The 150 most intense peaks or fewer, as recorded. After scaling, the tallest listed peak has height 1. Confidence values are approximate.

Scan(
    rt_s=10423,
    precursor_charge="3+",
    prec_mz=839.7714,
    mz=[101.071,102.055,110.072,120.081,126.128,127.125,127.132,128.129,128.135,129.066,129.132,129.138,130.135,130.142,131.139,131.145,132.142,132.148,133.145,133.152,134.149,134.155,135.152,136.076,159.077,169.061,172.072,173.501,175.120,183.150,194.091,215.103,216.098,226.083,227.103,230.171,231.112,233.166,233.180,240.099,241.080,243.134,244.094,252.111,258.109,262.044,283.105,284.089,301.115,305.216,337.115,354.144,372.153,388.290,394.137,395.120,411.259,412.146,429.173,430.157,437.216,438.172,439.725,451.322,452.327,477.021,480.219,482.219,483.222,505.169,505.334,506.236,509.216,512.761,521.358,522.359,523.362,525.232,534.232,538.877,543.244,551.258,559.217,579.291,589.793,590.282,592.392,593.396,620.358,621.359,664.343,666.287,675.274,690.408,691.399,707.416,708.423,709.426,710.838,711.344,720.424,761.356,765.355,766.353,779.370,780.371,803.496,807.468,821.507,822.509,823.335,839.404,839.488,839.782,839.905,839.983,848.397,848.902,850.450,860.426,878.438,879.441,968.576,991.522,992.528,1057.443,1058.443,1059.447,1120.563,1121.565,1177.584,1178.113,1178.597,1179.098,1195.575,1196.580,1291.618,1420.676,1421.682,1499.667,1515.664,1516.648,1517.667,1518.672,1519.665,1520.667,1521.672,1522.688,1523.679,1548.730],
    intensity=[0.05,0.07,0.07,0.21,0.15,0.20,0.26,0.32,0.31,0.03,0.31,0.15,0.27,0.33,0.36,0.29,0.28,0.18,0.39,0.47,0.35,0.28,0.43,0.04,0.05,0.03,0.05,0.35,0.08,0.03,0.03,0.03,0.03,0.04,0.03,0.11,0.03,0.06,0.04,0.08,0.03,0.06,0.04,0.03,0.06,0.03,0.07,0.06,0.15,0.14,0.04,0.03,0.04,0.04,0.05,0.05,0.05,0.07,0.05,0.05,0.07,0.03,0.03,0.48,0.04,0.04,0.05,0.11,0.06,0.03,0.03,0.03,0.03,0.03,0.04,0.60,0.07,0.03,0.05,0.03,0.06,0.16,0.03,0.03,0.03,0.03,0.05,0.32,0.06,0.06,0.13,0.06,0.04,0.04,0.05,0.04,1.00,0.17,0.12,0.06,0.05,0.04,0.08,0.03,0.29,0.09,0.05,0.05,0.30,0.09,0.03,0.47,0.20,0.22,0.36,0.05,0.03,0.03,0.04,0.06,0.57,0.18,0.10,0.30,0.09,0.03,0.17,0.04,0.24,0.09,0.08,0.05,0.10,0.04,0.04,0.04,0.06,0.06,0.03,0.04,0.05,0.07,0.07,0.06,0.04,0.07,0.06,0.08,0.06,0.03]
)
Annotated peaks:
451.322,y1 +K[TMTpro]
437.216,b4
551.258,b5 +N
664.343,b6 +I
779.370,b7 +D
878.438,b8 +V
439.725,b8²⁺
991.522,b9 +L
1120.563,b10 +E
1177.584,b11 +G
534.232,b5-NH3
761.356,b7-H2O
860.426,b8-H2O
226.083,internal EGG-H2O
244.094,internal EGG
372.153,internal GGEQ
438.172,internal GEHN
480.219,internal HNID
101.071,imm Q
102.055,imm E
110.072,imm H
120.081,imm F
305.216,intact tag
126.128,reporter
127.125,reporter
127.132,reporter
128.129,reporter
128.135,reporter
129.132,reporter
129.138,reporter
130.135,reporter
130.142,reporter
131.139,reporter
131.145,reporter
132.142,reporter
132.148,reporter
133.145,reporter
133.152,reporter
134.149,reporter
134.155,reporter
135.152,reporter
452.327,y1+i
780.371,b7+i
879.441,b8+i
992.528,b9+i
1121.565,b10+i
1178.597,b11+i
Best match: LGEHNIDVLEGGEQFIDAEK[TMTpro] [85%]
Mods: a TMTpro tag on K20
Formula: C104[13C]7H174N26[15N]2O38
Mass error: +8.1 ppm
Matched intensity: 51%
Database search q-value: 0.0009
Neutral mass: 2516.292 Da
Stretches of unproven order: L1-H4, G12-E19

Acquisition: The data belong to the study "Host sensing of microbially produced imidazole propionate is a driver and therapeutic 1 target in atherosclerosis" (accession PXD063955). Species sampled: Mus musculus. The proteins were cleaved with trypsin. The mass spectrometer used was Orbitrap Fusion, with HCD as the fragmentation method.